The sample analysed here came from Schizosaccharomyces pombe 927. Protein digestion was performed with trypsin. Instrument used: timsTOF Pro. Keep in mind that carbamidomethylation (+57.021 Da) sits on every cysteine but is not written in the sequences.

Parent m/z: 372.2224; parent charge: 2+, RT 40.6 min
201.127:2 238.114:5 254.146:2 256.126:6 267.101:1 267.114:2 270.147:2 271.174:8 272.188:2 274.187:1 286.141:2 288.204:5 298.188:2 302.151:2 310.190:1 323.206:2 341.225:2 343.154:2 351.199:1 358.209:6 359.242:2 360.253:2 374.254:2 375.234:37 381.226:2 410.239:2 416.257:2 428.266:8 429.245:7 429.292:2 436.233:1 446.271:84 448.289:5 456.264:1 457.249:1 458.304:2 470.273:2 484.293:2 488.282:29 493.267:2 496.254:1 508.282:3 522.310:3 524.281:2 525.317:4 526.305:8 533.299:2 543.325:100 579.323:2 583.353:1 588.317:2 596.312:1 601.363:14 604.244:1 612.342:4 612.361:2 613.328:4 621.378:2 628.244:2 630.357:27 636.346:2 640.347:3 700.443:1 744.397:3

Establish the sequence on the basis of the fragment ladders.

Precursor: m/z 372.2224; charge: 2+; neutral mass: 742.430 Da.

From a start of water plus a proton (19.018), the y ions read from the C-terminal end:
y2 288.204: +269.186 = a mass that would fit L/I + R
y3 375.234: +87.030 = S
y4 446.271: +71.037 = A
y5 543.325: +97.054 = P
y6 630.357: +87.032 = S
Remainder from the last y ion to MH+: 113.08 = L/I

Result: LSPAS[269.186 Da], incomplete where a mass is shown. Leu and Ile weigh the same, so both are written L.

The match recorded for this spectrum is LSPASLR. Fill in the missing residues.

- LR: calculated 269.185, observed 269.186
The whole peptide comes to 742.434 Da, against 742.430 measured.

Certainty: 0.99
Peak identities: 271.174 y_2-NH3 | 288.204 y_2 | 351.199 b_4-H2O | 358.209 y_3-NH3 | 375.234 y_3 | 428.266 y_4-H2O | 429.245 y_4-NH3 | 446.271 y_4 | 525.317 y_5-H2O | 526.305 y_5-NH3 | 543.325 y_5 | 612.342 y_6-H2O | 613.328 y_6-NH3 | 630.357 y_6